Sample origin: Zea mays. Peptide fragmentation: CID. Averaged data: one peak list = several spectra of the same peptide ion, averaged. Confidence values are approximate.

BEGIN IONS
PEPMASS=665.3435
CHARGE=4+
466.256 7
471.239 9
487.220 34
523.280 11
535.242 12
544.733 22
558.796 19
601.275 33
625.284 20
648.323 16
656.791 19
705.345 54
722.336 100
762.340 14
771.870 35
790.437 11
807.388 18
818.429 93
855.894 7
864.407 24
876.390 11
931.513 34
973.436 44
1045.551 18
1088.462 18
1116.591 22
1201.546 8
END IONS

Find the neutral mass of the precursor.
The m/z less the proton mass (1.00728), all multiplied by 4, is 2657.345 Da.

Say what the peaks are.
466.256 (b9++), 471.239 (int(LEID)), 487.220 (y8++), 523.280 (b10++), 535.242 (b5), 544.733 (y9++), 558.796 (b11++), 601.275 (y10++), 625.284 (y5), 648.323 (b6), 656.791 (y11-H2O++), 705.345 (b7), 722.336 (y12++), 762.340 (y6), 771.870 (y13++), 790.437 (a8), 807.388 (y14++), 818.429 (b8), 855.894 (y15-NH3++), 864.407 (y15++), 876.390 (y7), 931.513 (b9), 973.436 (y8), 1045.551 (b10), 1088.462 (y9), 1116.591 (b11), 1201.546 (y10)

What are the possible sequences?
KYDGALGLLNAVLEIDPNHSEAYR
How sure: 0.99
Could also be: none close

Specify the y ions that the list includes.
y5, y6, y7, y8, y9, y10, y12, y13, y14 and y15.

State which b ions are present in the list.
b5, b6, b7, b8, b9, b10 and b11.

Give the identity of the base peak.
m/z 722.336: y12++, the last 12 residues (LEIDPNHSEAYR), charge 2+.

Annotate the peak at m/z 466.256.
m/z 466.256, ion b9++, the first 9 residues (KYDGALGLL), charge 2+.